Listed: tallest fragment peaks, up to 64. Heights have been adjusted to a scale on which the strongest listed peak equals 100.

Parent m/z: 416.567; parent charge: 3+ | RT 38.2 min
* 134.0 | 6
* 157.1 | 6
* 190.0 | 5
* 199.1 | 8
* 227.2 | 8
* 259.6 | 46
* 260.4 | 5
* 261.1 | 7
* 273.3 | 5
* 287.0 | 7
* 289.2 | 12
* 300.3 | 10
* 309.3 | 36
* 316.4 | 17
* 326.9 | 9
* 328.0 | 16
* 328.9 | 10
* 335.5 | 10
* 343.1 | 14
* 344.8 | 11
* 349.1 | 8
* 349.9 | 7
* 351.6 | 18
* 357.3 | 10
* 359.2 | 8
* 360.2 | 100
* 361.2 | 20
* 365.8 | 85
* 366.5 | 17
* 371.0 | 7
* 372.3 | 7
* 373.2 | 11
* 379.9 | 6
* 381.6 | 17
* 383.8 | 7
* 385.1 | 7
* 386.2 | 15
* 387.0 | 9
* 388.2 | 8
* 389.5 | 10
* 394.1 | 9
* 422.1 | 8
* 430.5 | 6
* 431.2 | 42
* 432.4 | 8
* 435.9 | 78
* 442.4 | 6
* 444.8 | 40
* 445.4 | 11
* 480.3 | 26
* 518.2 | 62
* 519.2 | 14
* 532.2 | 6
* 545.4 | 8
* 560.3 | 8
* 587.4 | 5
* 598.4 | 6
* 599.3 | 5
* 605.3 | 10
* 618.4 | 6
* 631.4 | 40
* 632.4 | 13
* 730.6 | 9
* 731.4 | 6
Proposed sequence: K[+57.0215]NFIAVSAANR
Certainty: outside chance, 30%
Alternatives: [+57.0215]-KNFIAVSAANR [outside chance, 30%]
Ion assignments for the leading candidate:
y5(2+): 259.6
y2: 289.2
b2 or y6-H2O(2+): 300.3
y6(2+): 309.3
b5(2+): 316.4
y7(2+): 344.8
y3: 360.2
y3 13C: 361.2
b6(2+): 365.8
y4: 431.2
y4 13C: 432.4
b8-H2O(2+): 435.9
b8(2+): 444.8
b9(2+): 480.3
y5: 518.2
y5 13C: 519.2
b4: 560.3
b5: 631.4
b5 13C: 632.4

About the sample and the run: The sample under study is from Homo sapiens. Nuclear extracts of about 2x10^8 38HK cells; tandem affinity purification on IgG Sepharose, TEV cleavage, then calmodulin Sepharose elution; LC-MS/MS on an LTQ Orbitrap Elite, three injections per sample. Conditions of this sample: strain: 38HK (HPV38 E6/E7-transformed keratinocytes); material: nuclear protein extract; extract: tandem affinity purification (IgG then calmodulin). Proteins were digested with trypsin. Peptides were fragmented with CID and the spectra were recorded on LTQ Orbitrap Elite. Low-resolution MS/MS; allow 0.5 m/z on fragment masses.